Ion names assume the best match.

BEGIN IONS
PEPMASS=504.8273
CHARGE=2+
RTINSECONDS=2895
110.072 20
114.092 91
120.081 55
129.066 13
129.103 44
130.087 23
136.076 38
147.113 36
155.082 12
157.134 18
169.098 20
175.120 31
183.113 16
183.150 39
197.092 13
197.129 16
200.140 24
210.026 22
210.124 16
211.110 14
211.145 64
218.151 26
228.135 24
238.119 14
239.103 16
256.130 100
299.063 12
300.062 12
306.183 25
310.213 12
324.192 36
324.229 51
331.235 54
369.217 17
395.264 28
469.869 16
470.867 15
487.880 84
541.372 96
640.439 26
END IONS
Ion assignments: 147.11 [y1 +K]; 218.15 [y2 +A]; 331.24 [y3 +L]; 541.37 [y5 +PI]; 640.44 [y6 +V]; 256.13 [b2 +(ac)-VN]; 369.22 [b3 +I]; 129.10 [y1-H2O]; 130.09 [y1-NH3]; 200.14 [y2-H2O]; 238.12 [b2-H2O]; 239.10 [b2-NH3]; 114.09 [a1]; 228.14 [a2]; 183.15 [int. PI-CO]; 197.13 [int. VP]; 211.15 [int. PI]; 310.21 [int. IVP]; 324.23 [int. PIL]; 395.26 [int. PILA]
Putative IDs:
1. (ac)-VNIVPILAK	more likely than not
2. (ac)-VNIVPLIAK	less likely
Leucine and isoleucine cannot be told apart here.
Observed mass: 1007.640 Da

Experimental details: This one is from Homo sapiens. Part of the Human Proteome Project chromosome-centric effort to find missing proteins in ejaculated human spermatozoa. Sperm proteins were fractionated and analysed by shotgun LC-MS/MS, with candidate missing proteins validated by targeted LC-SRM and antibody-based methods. The sample: material: ejaculated spermatozoa. Cleavage enzyme: trypsin. Spectra were acquired by HCD fragmentation.